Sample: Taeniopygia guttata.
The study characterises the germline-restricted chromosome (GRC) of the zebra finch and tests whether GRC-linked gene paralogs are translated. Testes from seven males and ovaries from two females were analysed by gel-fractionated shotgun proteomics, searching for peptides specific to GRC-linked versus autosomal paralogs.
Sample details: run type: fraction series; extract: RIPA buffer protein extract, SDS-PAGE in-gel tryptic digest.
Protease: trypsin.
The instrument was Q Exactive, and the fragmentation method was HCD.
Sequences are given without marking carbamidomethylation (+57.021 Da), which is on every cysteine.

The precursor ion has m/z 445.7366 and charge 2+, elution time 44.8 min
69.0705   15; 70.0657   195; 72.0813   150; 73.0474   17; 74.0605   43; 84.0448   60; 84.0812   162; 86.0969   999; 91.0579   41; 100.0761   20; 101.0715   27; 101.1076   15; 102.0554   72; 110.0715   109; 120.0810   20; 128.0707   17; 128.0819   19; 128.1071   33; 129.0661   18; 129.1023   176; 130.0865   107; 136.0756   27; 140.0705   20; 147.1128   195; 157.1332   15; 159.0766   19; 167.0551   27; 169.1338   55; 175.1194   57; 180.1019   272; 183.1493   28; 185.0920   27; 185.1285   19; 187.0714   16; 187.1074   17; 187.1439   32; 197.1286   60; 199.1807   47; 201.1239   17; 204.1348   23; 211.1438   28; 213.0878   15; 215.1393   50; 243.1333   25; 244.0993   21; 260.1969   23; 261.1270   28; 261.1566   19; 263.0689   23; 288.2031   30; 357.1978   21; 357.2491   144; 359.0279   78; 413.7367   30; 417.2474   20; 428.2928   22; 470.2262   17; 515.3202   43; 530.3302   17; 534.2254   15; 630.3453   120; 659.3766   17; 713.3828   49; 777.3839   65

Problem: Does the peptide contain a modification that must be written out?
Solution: Yes, it is modified: oxidation on M2.

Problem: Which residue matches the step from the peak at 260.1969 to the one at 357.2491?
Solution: Gap 97.0522: proline (P), residue mass 97.0528.

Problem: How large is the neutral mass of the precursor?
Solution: Using (m/z − 1.00728) × 2, the mass is 889.459 Da.

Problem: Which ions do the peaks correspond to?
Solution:
- y1 +K, 147.1128
- y2 +L, 260.1969
- y3 +P, 357.2491
- y4 +A, 428.2928
- y5 +S, 515.3202
- y6 +D, 630.3453
- y7 +M[Oxidation], 777.3839
- b2 +LM[Oxidation], 261.1270
- b5 +DSA, 534.2254
- y1-H2O, 129.1023
- y1-NH3, 130.0865
- y7-CH4SO, 713.3828
- b2-CH4SO, 197.1286
- b5-CH4SO, 470.2262
- precursor-CH4SO++, 413.7367
- int(SA), 159.0766
- int(PL-CO), 183.1493
- int(PL), 211.1438
- int(M[Oxidation]D), 263.0689
- immonium P, 70.0657
- immonium K-NH3, 84.0812
- immonium L/I, 86.0969
- immonium K, 101.1076

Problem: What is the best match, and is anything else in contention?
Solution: LM[Oxidation]DSAPLK, probability 0.99

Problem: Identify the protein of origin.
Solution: CXXC motif containing zinc binding protein (CZIB, B5G1B4), residues 48 to 55.

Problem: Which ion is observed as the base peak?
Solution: At m/z 86.0969: immonium L/I, corresponding to the immonium ion of leucine or isoleucine.

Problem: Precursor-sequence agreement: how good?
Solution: Calculation gives m/z 445.7362, hence an error of +0.8 ppm.